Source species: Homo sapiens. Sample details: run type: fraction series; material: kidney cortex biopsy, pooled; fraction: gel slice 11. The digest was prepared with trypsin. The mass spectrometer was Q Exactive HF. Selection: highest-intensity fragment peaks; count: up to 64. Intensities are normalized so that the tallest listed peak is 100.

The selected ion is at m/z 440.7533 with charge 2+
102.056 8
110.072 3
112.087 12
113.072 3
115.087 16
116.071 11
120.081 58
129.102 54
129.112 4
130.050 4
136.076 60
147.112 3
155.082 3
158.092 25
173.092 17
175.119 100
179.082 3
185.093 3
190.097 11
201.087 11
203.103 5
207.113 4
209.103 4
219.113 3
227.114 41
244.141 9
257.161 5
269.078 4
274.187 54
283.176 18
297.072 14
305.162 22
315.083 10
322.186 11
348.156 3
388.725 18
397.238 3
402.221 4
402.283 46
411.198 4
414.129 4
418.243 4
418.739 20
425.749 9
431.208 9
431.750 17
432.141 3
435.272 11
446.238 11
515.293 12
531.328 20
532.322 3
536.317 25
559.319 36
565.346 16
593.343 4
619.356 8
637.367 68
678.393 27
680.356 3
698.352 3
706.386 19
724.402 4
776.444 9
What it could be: {"SRTTLFR": 0.99}
Calculated mass: 879.4926 Da; Error: -0.7 ppm; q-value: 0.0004; Protein: Apoptosis-inducing factor 1, mitochondrial (AIFM1, O95831); Protein positions: 279-285; Taxon: Homo sapiens; Measured neutral mass: 879.492 Da; Residues whose order the peaks leave open: none
Annotated peaks:
m/z 175.119: y1
m/z 322.186: y2
m/z 435.272: y3
m/z 536.317: y4
m/z 637.367: y5
m/z 397.238: y6++
m/z 244.141: b2
m/z 446.238: b4
m/z 559.319: b5
m/z 706.386: b6
m/z 158.092: y1-NH3
m/z 305.162: y2-NH3
m/z 418.243: y3-NH3
m/z 619.356: y5-H2O
m/z 776.444: y6-NH3
m/z 388.725: y6-NH3++
m/z 227.114: b2-NH3
m/z 531.328: a5
m/z 678.393: a6
m/z 431.750: prec-H2O++
m/z 185.093: int. TT-H2O
m/z 203.103: int. TT
m/z 112.087: imm. R-NH3
m/z 120.081: imm. F
m/z 129.112: imm. R